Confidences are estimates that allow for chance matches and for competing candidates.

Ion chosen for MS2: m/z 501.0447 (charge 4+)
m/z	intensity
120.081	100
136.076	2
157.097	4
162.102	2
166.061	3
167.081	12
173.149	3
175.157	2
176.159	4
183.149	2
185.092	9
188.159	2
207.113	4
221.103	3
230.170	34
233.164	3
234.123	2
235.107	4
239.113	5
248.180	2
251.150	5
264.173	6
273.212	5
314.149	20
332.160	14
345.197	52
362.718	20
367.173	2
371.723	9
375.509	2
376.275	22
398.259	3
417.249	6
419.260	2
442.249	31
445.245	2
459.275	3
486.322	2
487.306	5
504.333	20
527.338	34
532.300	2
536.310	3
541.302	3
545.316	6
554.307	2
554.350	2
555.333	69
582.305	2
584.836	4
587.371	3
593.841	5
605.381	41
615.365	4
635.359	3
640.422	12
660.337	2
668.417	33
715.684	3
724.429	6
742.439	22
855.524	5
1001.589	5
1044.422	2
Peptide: (+229.16)-DPILFPSFIHTQK(+229.16)
Certainty: 99%
Mods: a TMT 6/10/11-plex tag on the N-terminus and a TMT 6/10/11-plex tag on K13
Molecular formula: C90[13C]8H151N19[15N]2O23
Precursor mass error: -0.2 ppm
Matched intensity: 89%
Bond coverage: 11 of 12
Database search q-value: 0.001
Measured neutral mass: 2000.150 Da
Peak assignments: 120.081: imm. F, 157.097: PS-CO internal, 167.081: PS-H2O internal, 185.092: PS internal, 207.113: SF-CO internal, 221.103: HT-H2O internal, 230.170: whole tag, 235.107: SF internal, 239.113: HT internal, 251.150: IH internal, 314.149: FPS-H2O internal, 332.160: FPS internal, 345.197: b1, 362.718: y4-H2O^2, 367.173: HTQ internal, 371.723: y4^2, 376.275: y1, 419.260: y5-H2O^2, 442.249: b2, 445.245: LFPS internal, 486.322: y2-H2O, 487.306: y2-NH3, 504.333: y2, 527.338: a3, 536.310: y7-H2O^2, 545.316: y7^2, 555.333: b3, 582.305: PSFIH internal, 584.836: y8-H2O^2, 587.371: y3-H2O, 593.841: y8^2, 605.381: y3, 640.422: a4, 668.417: b4, 724.429: y4-H2O, 742.439: y4, 855.524: y5

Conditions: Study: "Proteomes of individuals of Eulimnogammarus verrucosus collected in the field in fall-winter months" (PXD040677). Sample details: organism: Eulimnogammarus verrucosus; material: whole body; setting: lake littoral, field collected. Enzyme: trypsin. Measurements were performed with Q Exactive HF as the instrument. Multiply charged fragments may be listed at their singly charged m/z, since the data were charge-deconvoluted.